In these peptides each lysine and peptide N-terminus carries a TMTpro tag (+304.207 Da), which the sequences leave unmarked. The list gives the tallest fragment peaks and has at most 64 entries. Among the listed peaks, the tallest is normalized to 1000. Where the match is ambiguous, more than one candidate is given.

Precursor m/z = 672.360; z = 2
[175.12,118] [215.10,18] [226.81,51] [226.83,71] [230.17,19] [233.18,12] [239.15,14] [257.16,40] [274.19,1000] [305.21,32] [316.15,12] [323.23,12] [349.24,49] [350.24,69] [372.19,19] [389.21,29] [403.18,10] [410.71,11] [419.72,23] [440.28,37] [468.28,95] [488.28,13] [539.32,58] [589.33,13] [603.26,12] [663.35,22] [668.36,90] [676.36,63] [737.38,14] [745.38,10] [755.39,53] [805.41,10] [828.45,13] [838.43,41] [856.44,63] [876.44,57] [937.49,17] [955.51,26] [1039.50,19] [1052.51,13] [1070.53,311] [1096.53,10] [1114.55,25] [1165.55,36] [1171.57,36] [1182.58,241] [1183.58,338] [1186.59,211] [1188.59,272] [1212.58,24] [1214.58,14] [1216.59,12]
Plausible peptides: {"YAESTVDVR": 0.99}
Mods: only the fixed ones; Chemical formula: C52[13C]7H95N13[15N]2O20; Matched intensity: 59%; Backbone bonds with an ion: 8 of 8; Protein match: histidine kinase (kdpD, Q6MLZ7); Location: 418-426; Organism: Bdellovibrio bacteriovorus; Residues the ladder does not order: none
Matched peaks:
[175.12,118][y1] [215.10,18][int VD] [226.81,51][unassigned] [226.83,71][unassigned] [230.17,19][unassigned] [233.18,12][unassigned] [239.15,14][unassigned] [257.16,40][y2-NH3] [274.19,1000][y2] [305.21,32][tag ion] [316.15,12][int TVD] [323.23,12][unassigned] [349.24,49][unassigned] [350.24,69][unassigned] [372.19,19][y3-NH3] [389.21,29][y3] [403.18,10][int STVD] [410.71,11][unassigned] [419.72,23][unassigned] [440.28,37][a1] [468.28,95][b1] [488.28,13][y4] [539.32,58][b2] [589.33,13][y5] [603.26,12][unassigned] [663.35,22][prec-H2O^2] [668.36,90][b3] [676.36,63][y6] [737.38,14][b4-H2O] [745.38,10][unassigned] [755.39,53][b4] [805.41,10][y7] [828.45,13][a5] [838.43,41][b5-H2O] [856.44,63][b5] [876.44,57][y8] [937.49,17][b6-H2O] [955.51,26][b6] [1039.50,19][unassigned] [1052.51,13][b7-H2O] [1070.53,311][b7] [1096.53,10][unassigned] [1114.55,25][unassigned] [1165.55,36][unassigned] [1171.57,36][unassigned] [1182.58,241][unassigned] [1183.58,338][unassigned] [1186.59,211][unassigned] [1188.59,272][unassigned] [1212.58,24][unassigned] [1214.58,14][unassigned] [1216.59,12][unassigned]

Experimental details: The biological material was derived from Bdellovibrio bacteriovorus HD100. Conditions of this sample: strain: HD100 and K-12 MG1655; material: cell pellet; genotype: wild type; medium: Ca/HEPES buffer. enzyme=trypsin. Note that the instrument was Orbitrap Fusion Lumos.